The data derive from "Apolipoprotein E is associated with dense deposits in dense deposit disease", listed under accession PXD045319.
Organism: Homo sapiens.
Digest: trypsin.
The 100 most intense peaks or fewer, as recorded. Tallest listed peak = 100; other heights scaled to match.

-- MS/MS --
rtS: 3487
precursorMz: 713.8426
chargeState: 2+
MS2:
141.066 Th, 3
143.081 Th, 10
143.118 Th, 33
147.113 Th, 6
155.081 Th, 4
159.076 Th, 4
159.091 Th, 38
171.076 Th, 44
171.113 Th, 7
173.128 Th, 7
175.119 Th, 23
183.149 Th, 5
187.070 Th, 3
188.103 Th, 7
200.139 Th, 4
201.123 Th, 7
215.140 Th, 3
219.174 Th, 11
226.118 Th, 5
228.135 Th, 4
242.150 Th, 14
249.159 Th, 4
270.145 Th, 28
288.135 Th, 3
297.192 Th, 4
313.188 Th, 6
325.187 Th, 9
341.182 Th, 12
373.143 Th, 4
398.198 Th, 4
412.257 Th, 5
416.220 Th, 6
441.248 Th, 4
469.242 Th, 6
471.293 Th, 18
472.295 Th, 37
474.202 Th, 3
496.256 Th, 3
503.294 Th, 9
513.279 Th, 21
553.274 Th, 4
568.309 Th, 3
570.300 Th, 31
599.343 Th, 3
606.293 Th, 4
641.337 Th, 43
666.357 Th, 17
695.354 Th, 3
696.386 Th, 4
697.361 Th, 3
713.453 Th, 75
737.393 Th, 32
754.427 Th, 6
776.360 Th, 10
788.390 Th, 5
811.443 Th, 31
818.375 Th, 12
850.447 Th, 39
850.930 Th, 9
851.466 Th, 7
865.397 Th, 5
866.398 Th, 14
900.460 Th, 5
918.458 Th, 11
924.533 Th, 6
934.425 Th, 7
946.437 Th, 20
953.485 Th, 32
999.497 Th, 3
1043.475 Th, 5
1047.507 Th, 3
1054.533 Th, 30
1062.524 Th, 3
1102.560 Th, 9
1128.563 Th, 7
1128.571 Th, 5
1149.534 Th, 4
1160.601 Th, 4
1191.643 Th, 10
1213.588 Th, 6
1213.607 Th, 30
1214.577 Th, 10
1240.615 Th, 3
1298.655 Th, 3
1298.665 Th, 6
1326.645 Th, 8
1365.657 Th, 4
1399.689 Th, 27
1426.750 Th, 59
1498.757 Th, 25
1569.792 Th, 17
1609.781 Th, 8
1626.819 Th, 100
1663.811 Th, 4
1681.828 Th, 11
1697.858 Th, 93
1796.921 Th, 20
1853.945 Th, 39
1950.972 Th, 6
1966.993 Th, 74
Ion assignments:
ion	m/z
y1 +R	175.12
y4 +SQL	503.29
y5 +Y	666.36
y6 +A	737.39
y8 +CI	953.49
y9 +T	1054.53
y10 +W	1240.62
b2 +GE	187.07
b4 +WT	474.20
a2	159.08
imm. W	159.09
Proposed peptides:
1. GEWTCIAYSQLR, favoured
Neutral mass: 1425.671 Da